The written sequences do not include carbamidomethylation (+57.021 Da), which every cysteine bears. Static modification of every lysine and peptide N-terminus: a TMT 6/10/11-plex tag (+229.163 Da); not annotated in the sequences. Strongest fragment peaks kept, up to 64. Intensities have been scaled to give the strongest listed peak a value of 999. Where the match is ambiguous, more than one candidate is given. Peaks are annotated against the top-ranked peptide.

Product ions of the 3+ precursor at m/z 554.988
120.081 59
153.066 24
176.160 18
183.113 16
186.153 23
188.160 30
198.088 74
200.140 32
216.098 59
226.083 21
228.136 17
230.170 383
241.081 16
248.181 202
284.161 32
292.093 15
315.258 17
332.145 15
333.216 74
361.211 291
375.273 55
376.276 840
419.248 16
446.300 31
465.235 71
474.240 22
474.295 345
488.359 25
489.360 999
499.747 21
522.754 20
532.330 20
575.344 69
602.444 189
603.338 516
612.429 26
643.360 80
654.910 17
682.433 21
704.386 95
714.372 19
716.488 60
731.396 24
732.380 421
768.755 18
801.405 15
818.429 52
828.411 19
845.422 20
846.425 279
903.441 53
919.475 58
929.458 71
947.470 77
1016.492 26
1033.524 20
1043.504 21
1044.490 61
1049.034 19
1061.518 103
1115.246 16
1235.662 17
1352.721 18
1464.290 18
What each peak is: 376.276 y1, 489.360 y2, 602.444 y3, 716.488 y4, 361.211 b1, 474.295 b2, 603.338 b3, 732.380 b4, 846.425 b5, 947.470 b6, 1061.518 b7, 643.360 y9-NH3^2, 714.372 b4-H2O, 828.411 b5-H2O, 929.458 b6-H2O, 1043.504 b7-H2O, 1044.490 b7-NH3, 333.216 a1, 446.300 a2, 575.344 a3, 704.386 a4, 818.429 a5, 919.475 a6, 1033.524 a7, 198.088 int(NT-H2O), 200.140 int(NI-CO), 216.098 int(NT), 228.136 int(NI), 230.170 intact tag
Sequence: MLEENTNILK
Reliability: 99%
Other contenders: none found
Modifications: only the fixed ones
Elemental formula: C67[13C]8H129N15[15N]2O22S
Calculated monoisotopic mass: 1661.9428 Da
Bonds covered: 9 of 9
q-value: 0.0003
Organism: Homo sapiens
Stretches of unproven order: none

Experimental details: Derived from Homo sapiens. Experimental condition: material: lung tissue; clinical group: never-smoker lung adenocarcinoma without EGFR or ALK alteration; extract: tryptic peptides, high-pH reversed-phase fraction, global proteome; fraction: 19. Protease used: trypsin. Instrument and fragmentation method: Q Exactive, HCD.